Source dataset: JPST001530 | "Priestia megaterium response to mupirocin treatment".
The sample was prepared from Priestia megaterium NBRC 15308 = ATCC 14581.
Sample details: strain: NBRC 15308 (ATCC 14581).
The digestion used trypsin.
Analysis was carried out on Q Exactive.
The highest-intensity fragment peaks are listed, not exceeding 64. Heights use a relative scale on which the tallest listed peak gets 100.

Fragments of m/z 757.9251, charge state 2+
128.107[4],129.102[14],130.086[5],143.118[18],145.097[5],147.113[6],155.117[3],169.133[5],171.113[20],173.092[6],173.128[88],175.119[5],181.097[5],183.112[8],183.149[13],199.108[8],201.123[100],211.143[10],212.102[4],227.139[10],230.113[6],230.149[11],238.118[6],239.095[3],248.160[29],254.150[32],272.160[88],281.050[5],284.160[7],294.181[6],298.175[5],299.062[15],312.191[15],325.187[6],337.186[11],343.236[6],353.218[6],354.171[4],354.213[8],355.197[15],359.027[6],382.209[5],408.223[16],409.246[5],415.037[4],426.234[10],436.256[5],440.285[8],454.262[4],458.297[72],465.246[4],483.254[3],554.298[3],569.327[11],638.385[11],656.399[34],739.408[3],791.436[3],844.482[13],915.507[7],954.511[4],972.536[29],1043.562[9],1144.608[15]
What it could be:
#1 TVAVTAGASTPTPITK: 99%
Mods: none
Matched intensity: 79%
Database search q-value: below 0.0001
Species: Priestia megaterium
Identified fragments:
129.102	y1-H2O+
130.086	y1-NH3+
143.118	int(VA-CO)
145.097	int(TA-CO)
147.113	y1+
171.113	int(VA)
173.092	int(TA)
173.128	a2+
181.097	int(TP-H2O)
183.112	b2-H2O+
183.149	int(PI-CO)
199.108	int(TP)
201.123	b2+
211.143	int(PI)
212.102	int(TAG-H2O)
230.113	int(TAG)
230.149	y2-H2O+
248.160	y2+
254.150	b3-H2O+
272.160	b3+
294.181	int(TPI-H2O)
312.191	int(TPI)
343.236	y3-H2O+
353.218	b4-H2O+
409.246	int(PTPI)
440.285	y4-H2O+
454.262	b5-H2O+
458.297	y4+
638.385	y6-H2O+
656.399	y6+
844.482	y8+
915.507	y9+
972.536	y10+
1043.562	y11+
1144.608	y12+